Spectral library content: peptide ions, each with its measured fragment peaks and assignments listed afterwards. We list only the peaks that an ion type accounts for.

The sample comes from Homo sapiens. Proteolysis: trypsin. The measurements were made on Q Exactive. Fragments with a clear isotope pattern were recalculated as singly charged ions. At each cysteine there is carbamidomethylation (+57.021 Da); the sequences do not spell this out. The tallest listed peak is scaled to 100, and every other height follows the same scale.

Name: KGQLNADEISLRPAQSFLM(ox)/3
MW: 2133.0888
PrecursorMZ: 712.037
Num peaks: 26
120.082 48 Imm-F
166.054 100 y1
173.130 6 internal-IS-CO
186.089 7 internal-GQ
186.126 6 b2
201.125 5 internal-IS
215.140 19 y2-CH4SO
262.153 6 b5-H2O++
279.139 30 y2
297.158 12 b3-NH3
299.175 3 internal-GQL
314.185 6 b3
399.276 6 a4
427.268 6 b4
524.290 7 b5-NH3
663.371 5 b12++
727.378 9 b7
856.419 15 b8
1101.612 6 y10-CH4SO
1621.877 18 b15
1680.922 13 a16
1690.896 22 b16-H2O
1708.910 23 b16
1827.990 47 a17
1837.970 5 b17-H2O
1855.986 17 b17
Match confidence: 0.99

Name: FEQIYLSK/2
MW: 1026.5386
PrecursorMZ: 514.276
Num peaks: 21
120.082 100 Imm-F
129.103 24 y1-H2O
130.087 10 y1-NH3
136.077 26 Imm-Y
147.114 14 y1
173.130 3 internal-LS-CO
201.125 4 internal-LS
214.157 6 internal-QI-CO
216.136 4 y2-H2O
234.147 18 y2
240.100 4 internal-EQ-H2O
242.152 8 internal-QI
249.126 20 a2
249.162 7 internal-IY-CO
258.110 5 internal-EQ
277.121 6 b2
277.157 7 internal-IY
347.232 8 y3
510.297 10 y4
623.382 4 y5
734.420 4 y6-NH3
Match confidence: 0.99